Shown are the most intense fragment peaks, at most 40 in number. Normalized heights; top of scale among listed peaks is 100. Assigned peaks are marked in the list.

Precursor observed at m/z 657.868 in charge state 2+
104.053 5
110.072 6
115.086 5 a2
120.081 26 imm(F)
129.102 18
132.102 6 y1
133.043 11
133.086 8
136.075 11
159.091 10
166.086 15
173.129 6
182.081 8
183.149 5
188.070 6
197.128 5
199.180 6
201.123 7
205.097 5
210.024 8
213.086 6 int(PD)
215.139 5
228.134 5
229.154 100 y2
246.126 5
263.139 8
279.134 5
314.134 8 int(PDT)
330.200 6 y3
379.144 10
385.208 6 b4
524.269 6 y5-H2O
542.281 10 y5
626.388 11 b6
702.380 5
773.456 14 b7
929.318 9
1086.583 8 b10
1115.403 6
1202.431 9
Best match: AALEKLFPDTPL, near certain, 99%
PTMs: none
Formula: C62H99N13O18
Explained intensity: 51%
Cleavages seen: 6 of 11
Protein: Interleukin enhancer-binding factor 3 (ILF3, Q12906)
Residues: 583-594
Residues whose order the peaks leave open: A1-E4, K5-L6, P8-D9

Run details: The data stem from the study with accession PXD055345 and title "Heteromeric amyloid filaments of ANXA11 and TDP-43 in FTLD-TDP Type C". The biological material was derived from Homo sapiens. Conditions of this sample: material: prefrontal cortex, sarkosyl-insoluble filament extract; clinical group: FTLD-TDP type C; extract: sarkosyl-insoluble, chymotrypsin digest; fraction: 1. Protease used: chymotrypsin. Instrument: Q Exactive Plus; fragmentation: HCD.